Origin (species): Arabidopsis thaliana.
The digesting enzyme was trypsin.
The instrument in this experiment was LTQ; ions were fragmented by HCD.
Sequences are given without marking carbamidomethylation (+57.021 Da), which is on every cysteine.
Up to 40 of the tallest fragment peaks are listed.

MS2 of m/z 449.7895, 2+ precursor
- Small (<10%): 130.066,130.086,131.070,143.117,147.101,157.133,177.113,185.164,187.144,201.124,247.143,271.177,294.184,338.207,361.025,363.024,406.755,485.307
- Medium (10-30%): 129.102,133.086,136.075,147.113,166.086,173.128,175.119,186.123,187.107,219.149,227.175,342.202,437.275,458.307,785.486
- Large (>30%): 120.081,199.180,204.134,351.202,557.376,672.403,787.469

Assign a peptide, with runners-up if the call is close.
LLDVGLIR
P(correct): 99%

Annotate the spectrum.
y1 = 175.119 | a2 = 199.180 | b2 = 227.175 | y2-NH3 = 271.177 | b3 = 342.202 | y4 = 458.307 | y5 = 557.376 | y6 = 672.403 | y7 = 785.486

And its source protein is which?
Large ribosomal subunit protein uL18z (RPL5A, Q8LBI1), residues 144 to 151 (not unique: other genes encoding it, 5).